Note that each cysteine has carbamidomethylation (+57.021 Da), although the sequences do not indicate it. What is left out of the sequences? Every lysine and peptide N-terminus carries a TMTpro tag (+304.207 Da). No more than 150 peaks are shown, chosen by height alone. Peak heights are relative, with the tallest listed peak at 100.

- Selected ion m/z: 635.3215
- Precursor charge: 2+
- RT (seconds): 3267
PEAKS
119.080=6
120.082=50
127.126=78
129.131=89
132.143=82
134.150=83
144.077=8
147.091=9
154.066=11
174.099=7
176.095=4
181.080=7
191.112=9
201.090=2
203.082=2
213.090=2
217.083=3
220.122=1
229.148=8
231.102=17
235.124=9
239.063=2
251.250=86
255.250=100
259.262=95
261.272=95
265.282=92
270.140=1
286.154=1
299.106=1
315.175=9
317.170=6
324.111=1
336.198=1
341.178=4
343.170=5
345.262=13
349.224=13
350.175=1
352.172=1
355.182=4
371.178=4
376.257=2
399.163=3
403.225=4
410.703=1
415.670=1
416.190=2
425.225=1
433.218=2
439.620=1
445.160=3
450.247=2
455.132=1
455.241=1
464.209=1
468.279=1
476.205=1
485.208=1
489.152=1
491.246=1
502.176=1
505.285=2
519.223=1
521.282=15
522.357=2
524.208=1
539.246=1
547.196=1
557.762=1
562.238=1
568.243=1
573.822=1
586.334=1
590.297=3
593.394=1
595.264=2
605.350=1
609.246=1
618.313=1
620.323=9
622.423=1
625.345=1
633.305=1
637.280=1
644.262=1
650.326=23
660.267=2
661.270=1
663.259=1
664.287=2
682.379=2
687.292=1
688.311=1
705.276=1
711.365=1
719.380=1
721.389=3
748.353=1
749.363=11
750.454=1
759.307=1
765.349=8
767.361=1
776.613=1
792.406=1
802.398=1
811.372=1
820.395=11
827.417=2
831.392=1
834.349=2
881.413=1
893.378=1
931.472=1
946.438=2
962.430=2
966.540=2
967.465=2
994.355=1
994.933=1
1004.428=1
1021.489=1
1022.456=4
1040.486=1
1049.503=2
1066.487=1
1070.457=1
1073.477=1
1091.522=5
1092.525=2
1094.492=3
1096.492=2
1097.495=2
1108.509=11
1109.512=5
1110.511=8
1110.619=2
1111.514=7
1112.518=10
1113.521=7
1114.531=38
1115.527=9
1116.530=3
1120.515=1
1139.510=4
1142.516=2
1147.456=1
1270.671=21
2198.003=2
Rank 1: AEDEAFQR
Estimated confidence: 0.80
Neutral mass: 1268.628 Da
Assignments:
Imm-F	120.082
reporter	127.126
reporter	129.131
reporter	132.143
reporter	134.150
y2-NH3	286.154
b1	376.257
y3-NH3	433.218
y3	450.247
b2	505.285
y4	521.282
b3	620.323
y5-NH3	633.305
y5	650.326
b4	749.363
y6	765.349
a5	792.406
b5-H2O	802.398
b5	820.395
b6	967.465

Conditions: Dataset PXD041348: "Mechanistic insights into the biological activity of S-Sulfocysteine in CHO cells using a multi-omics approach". Organism of origin: Cricetulus griseus. Experimental condition: run type: fraction series; strain: CHO-K1 GS; material: cells; extract: tryptic peptides, high pH reversed-phase fraction; fraction: fraction 1. The proteins underwent trypsin digestion. The mass spectrometer used for acquisition was timsTOF Pro.